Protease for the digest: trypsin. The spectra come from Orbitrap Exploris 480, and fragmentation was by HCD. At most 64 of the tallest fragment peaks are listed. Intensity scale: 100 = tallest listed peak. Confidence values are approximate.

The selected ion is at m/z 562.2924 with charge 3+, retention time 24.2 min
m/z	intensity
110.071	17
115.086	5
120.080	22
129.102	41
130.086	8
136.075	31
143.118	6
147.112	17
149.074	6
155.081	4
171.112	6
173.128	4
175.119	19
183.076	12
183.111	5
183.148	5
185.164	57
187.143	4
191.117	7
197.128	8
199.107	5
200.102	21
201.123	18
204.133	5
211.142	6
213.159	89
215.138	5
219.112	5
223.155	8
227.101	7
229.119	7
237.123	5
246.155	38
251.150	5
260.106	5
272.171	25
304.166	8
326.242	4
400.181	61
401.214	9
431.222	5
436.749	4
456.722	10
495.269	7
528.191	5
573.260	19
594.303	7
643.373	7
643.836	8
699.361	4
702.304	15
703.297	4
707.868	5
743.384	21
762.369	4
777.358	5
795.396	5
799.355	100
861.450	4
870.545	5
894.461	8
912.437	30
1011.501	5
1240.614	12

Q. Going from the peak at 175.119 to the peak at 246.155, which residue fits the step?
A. The spacing of 71.036 matches alanine (A), whose residue mass is 71.037.

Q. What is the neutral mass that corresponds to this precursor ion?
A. Evaluating 3 × (m/z − 1.00728) gives 1683.855 Da.

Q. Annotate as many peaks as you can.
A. y1 +R = 175.119; y2 +A = 246.155; y7²⁺ = 436.749; y10²⁺ +EAD = 594.303; y11²⁺ +V = 643.836; y12²⁺ +Q = 707.868; y13²⁺ +A = 743.384; b2 +AQ = 200.102; y6-NH3 = 699.361; b2-NH3 = 183.076

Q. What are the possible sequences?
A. AQAQVEADRIIEN[+0.9840]AR [98%]

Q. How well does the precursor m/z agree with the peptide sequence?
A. With a calculated m/z of 562.2919, the error comes to +0.8 ppm.